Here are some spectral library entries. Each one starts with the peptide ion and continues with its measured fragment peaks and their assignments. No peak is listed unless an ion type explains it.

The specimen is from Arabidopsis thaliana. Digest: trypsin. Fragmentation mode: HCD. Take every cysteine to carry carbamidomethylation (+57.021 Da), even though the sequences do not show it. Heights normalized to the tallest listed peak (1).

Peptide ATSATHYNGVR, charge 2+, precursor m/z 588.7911
> 136.0753, 1.00 imm Y
> 608.3154, 0.70 y5
> 745.3741, 0.68 y6
> 1004.4886, 0.57 y9
> 110.0709, 0.54 imm H
> 846.4202, 0.52 y7
> 373.1900, 0.37 y6 2+
> 175.1186, 0.29 y1
> 917.4605, 0.28 y8
> 445.2523, 0.24 y4
> 242.1135, 0.23 b3-H2O
> 145.0969, 0.21 a2
> 173.0918, 0.17 b2
> 155.0812, 0.16 b2-H2O
> 553.2681, 0.12 y10 2+
> 423.7152, 0.12 y7 2+
> 544.2693, 0.11 y10-H2O 2+
> 459.2382, 0.10 y8 2+
> 502.7537, 0.10 y9 2+
> 313.1491, 0.09 b4-H2O
> 331.2094, 0.09 y3
> 493.7442, 0.09 y9-H2O 2+
Assignment confidence: 99%

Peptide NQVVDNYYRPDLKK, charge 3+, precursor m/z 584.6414
> 243.1084, 1.00 b2
> 147.1125, 0.77 y1
> 705.8739, 0.67 y11 2+
> 1311.6659, 0.61 y10
> 226.0819, 0.52 b2-NH3
> 656.3396, 0.50 y10 2+
> 919.5384, 0.41 y7
> 388.2923, 0.40 y3
> 1196.6427, 0.39 y9
> 598.8250, 0.36 y9 2+
> 275.2075, 0.33 y2
> 755.4066, 0.28 y12 2+
> 1082.6018, 0.19 y8
> 342.1756, 0.18 b3
> 600.3684, 0.17 y5
> 697.3640, 0.16 y11-NH3 2+
> 647.8264, 0.14 y10-NH3 2+
> 454.2662, 0.14 PDLK internal
> 616.7950, 0.14 b10-NH3 2+
> 329.1439, 0.13 VDN internal
> 616.2952, 0.13 b10-H2O 2+
Assignment confidence: 99%

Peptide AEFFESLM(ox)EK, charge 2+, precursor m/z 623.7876
> 120.0805, 1.00 imm F
> 201.0867, 0.54 b2
> 173.0918, 0.51 a2
> 835.4236, 0.28 y7-CH4SO
> 752.3510, 0.25 y6
> 688.3506, 0.23 y6-CH4SO
> 899.4213, 0.19 y7
> 559.3087, 0.18 y5-CH4SO
> 423.1903, 0.17 y3
> 147.1125, 0.17 y1
> 982.4847, 0.17 y8-CH4SO
> 359.1928, 0.16 y3-CH4SO
> 129.1020, 0.13 y1-H2O
> 536.2780, 0.10 y4
> 472.2795, 0.09 y4-CH4SO
> 1046.4901, 0.08 y8
> 276.1534, 0.08 y2
> 348.1566, 0.08 b3
> 130.0863, 0.07 y1-NH3
> 615.2631, 0.05 prec-NH3 2+
Assignment confidence: 99%